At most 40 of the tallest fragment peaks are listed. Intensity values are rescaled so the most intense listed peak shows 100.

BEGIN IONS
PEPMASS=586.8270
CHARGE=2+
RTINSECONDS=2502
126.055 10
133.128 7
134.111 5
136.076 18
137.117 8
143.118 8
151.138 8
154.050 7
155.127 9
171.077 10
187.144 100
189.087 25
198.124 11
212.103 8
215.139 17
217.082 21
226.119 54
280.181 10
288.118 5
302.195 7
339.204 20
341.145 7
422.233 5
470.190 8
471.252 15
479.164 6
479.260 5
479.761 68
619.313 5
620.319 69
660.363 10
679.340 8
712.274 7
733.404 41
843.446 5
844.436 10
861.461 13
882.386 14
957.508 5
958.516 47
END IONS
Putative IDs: {"TLPQLPNEEK[+4.0251]": "secure, 99%"}
Modified residues: a SILAC label on K10
Chemical formula: C51H81[2H]4N13O18
Calculated monoisotopic mass: 1171.6387 Da
Precursor error: +0.7 ppm
Intensity explained: 75%
Cleavages seen: 6 of 9
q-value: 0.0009
Protein match: Centrosomal protein of 170 kDa (CEP170, Q5SW79)
Precursor neutral mass: 1171.639 Da
Residues the ladder does not order: T1-L2, P6-E8
Matched peaks: 133.128: y1-H2O; 134.111: y1-NH3; 151.138: y1; 187.144: a2; 198.124: internal PQ-CO; 212.103: internal PN; 215.139: b2; 226.119: internal PQ; 280.181: y2; 339.204: internal LPQ; 341.145: internal PNE; 470.190: internal PNEE; 471.252: y8-NH3²⁺; 479.761: y8²⁺; 620.319: y5; 679.340: internal PQLPNE; 733.404: y6; 843.446: y7-H2O; 844.436: y7-NH3; 861.461: y7; 958.516: y8

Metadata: Species sampled: Homo sapiens. Sample details: strain: HAP1; material: cells; dose: 5 µM; time: 4 hours; extract: diGly (ubiquitin remnant) peptide enrichment. Enzymatic digestion was performed using trypsin. Mass spectrometer: Q Exactive Plus. Fragmentation method: HCD.